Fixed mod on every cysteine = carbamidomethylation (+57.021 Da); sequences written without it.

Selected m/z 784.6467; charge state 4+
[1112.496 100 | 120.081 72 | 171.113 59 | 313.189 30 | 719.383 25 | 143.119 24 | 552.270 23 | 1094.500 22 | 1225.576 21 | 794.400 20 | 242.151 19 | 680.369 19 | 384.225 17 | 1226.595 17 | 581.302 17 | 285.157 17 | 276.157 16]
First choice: VAAAAGGTVQTSVNNIIDEVLGTCEIFEEK
Confidence: very likely
Close rivals: nothing close
PTMs: only the fixed ones | Chemical formula: C134H219N35O49S | Monoisotopic mass: 3134.5442 Da | Share of listed intensity explained: 92% | Bond coverage: 9 of 29 | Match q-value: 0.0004 | Taxon: Arabidopsis thaliana | Observed mass: 3134.558 Da | Residues the ladder does not order: V1-A2, G6-V20, G22-C24, E25-I26, F27-E28, E29-K30
Annotation:
- 1112.496: y9+
- 120.081: immonium F
- 171.113: b2+
- 313.189: b4+
- 143.119: a2+
- 552.270: y4+
- 1094.500: y9-H2O+
- 1225.576: y10+
- 794.400: y6+
- 242.151: b3+
- 680.369: b9-H2O+
- 384.225: b5+
- 581.302: b8-H2O+
- 285.157: internal AAAA
- 276.157: y2+

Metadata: Taxonomy: Arabidopsis thaliana. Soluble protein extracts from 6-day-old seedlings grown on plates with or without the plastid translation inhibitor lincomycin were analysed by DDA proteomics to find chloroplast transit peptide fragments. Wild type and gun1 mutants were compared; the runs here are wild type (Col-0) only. The sample: strain: Col-0; genotype: wild type; material: seedlings (cotyledons); treatment: lincomycin; time: 6 days after sowing; extract: soluble protein fraction. The peptides result from digestion with trypsin. Run on Q Exactive.